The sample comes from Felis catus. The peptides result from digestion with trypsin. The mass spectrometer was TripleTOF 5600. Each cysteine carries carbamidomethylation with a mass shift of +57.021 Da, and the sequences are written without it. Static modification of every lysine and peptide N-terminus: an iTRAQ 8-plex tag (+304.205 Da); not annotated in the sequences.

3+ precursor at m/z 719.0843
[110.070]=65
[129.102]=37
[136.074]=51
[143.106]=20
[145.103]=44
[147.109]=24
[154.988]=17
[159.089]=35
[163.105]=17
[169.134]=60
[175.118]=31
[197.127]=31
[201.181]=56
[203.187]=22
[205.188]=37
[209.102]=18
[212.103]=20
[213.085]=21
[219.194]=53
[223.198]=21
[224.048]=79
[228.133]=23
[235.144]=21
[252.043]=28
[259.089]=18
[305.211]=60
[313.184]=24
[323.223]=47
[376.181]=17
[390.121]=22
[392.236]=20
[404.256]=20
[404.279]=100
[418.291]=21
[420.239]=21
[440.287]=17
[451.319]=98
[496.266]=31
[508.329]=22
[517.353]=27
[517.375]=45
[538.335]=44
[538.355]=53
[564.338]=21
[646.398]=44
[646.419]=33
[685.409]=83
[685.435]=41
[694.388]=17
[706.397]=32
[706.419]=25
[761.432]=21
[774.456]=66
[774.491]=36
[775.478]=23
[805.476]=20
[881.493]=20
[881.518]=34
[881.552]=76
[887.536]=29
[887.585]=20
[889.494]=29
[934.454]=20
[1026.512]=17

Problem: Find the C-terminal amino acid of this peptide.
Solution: Lysine, written K.

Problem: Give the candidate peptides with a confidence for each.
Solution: VLEQLTGQTPVFSK (99%)

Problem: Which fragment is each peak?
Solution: [(305.211, "tag ion"), (404.279, "b1"), (451.319, "y1"), (517.375, "b2"), (538.355, "y2"), (646.398, "b3"), (685.409, "y3"), (774.456, "b4"), (881.552, "y5"), (887.536, "b5")]

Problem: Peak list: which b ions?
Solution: b1, b2, b3, b4 and b5.

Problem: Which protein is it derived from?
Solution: Elongin-A (ELOA, A0ABI8AMP1), residues 38 to 51.

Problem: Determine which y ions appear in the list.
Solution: y1, y2, y3 and y5.

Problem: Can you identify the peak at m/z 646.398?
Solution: m/z 646.398 is assigned as b3, that is, the first 3 residues (VLE), charge 1+.